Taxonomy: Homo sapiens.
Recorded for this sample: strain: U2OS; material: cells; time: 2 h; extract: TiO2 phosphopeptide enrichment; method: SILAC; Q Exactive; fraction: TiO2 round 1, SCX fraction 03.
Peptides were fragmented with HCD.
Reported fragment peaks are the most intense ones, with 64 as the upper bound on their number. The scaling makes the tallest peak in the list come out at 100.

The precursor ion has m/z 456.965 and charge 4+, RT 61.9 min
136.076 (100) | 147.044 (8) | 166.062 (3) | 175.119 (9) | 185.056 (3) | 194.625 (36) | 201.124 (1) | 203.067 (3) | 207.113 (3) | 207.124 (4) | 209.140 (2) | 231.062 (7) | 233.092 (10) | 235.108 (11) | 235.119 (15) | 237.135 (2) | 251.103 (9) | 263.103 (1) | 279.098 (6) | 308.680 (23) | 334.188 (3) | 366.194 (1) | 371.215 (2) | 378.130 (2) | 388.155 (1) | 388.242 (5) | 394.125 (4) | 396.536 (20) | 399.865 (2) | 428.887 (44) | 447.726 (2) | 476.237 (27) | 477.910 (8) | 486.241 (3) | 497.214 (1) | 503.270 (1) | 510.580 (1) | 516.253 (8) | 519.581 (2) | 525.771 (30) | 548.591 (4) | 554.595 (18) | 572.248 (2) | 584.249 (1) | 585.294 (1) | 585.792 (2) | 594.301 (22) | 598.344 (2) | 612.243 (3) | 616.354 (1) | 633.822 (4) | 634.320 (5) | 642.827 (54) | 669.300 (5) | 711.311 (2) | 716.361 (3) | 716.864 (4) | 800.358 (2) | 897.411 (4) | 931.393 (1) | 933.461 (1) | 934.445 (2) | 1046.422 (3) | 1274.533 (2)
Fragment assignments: 136.08 is Y immonium | 175.12 is y1 | 194.63 is y3^2 | 203.07 is internal DD-CO | 207.12 is internal PH-CO | 209.14 is internal HV-CO | 231.06 is internal DD | 235.11 is internal DF-CO | 235.12 is internal PH | 237.14 is internal HV | 251.10 is a2 | 263.10 is internal DF | 279.10 is b2 | 308.68 is y5^2 | 334.19 is internal PHV | 366.19 is y6^2 | 371.22 is y3-NH3 | 378.13 is internal DDF | 388.16 is b6^2 | 388.24 is y3 | 394.13 is b3 | 396.54 is y10^3 | 428.89 is y11^3 | 447.73 is y7^2 | 476.24 is y8^2 | 477.91 is y12^3 | 486.24 is y4-NH3 | 497.21 is internal DFPH | 503.27 is y4 | 516.25 is y13^3 | 525.77 is y9^2 | 554.60 is y14^3 | 585.29 is y10-H2O^2 | 585.79 is y10-NH3^2 | 594.30 is y10^2 | 598.34 is y5-H2O | 616.35 is y5 | 633.82 is y11-H2O^2 | 634.32 is y11-NH3^2 | 642.83 is y11^2 | 669.30 is internal PHVGYD | 716.36 is y12^2 | 716.86 is y12^2 M+1 | 931.39 is b8 | 933.46 is y8-H2O | 934.45 is y8-NH3
Sequence: YDDFPHVGYDLDGRR, very strong
PTMs: none
Elemental formula: C81H113N23O26
Calculated mass: 1823.8227 Da
Source protein: Ribosome biogenesis protein BOP1 (BOP1, Q14137)
Organism: Homo sapiens
Neutral mass: 1823.831 Da
Order not fixed by the main ion series: G13-R14